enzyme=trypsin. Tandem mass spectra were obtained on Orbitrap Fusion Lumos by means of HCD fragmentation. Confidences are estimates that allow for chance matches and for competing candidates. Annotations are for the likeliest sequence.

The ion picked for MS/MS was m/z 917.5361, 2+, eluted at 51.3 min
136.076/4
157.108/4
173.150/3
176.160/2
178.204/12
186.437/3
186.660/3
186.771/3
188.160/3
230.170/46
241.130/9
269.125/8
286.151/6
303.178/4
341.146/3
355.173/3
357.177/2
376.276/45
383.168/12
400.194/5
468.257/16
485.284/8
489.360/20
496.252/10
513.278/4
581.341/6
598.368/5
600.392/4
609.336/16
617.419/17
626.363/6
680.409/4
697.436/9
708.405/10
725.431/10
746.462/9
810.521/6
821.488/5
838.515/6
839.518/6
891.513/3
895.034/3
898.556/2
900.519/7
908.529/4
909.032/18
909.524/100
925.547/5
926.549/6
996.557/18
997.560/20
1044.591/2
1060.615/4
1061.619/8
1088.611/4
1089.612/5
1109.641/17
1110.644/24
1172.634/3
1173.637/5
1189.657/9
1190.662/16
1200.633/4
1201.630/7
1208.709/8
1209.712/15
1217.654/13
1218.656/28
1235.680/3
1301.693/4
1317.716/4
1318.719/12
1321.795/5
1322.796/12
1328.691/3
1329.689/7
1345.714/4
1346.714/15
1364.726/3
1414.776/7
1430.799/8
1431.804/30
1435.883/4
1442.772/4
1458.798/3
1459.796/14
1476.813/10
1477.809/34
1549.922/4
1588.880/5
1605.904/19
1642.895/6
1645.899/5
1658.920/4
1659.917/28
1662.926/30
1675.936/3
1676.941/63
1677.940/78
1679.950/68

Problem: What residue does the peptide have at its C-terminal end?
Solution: Lysine, K.

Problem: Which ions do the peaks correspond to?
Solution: 376.276 (y1) | 489.360 (y2) | 617.419 (y3) | 746.462 (y4) | 909.524 (y5) | 996.557 (y6) | 1109.641 (y7) | 1208.709 (y8) | 1321.795 (y9) | 286.151 (b2) | 400.194 (b3) | 513.278 (b4) | 626.363 (b5) | 725.431 (b6) | 838.515 (b7) | 925.547 (b8) | 1088.611 (b9) | 1217.654 (b10) | 609.336 (b10^2+) | 1345.714 (b11) | 1458.798 (b12) | 600.392 (y3-17) | 891.513 (y5-18) | 269.125 (b2-17) | 383.168 (b3-17) | 496.252 (b4-17) | 708.405 (b6-17) | 821.488 (b7-17) | 1200.633 (b10-17) | 1328.691 (b11-17) | 485.284 (a4) | 598.368 (a5) | 697.436 (a6) | 810.521 (a7) | 1060.615 (a9) | 1189.657 (a10) | 1317.716 (a11) | 1430.799 (a12) | 908.529 (precursor-18^2+) | 357.177 (internal-ENI) | 136.076 (imm. Y) | 230.170 (whole tag) | 839.518 (b7 isotope) | 926.549 (b8 isotope) | 997.560 (y6 isotope) | 1089.612 (b9 isotope)

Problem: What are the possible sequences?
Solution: RENILVLSYEQLK[TMT6plex] [high]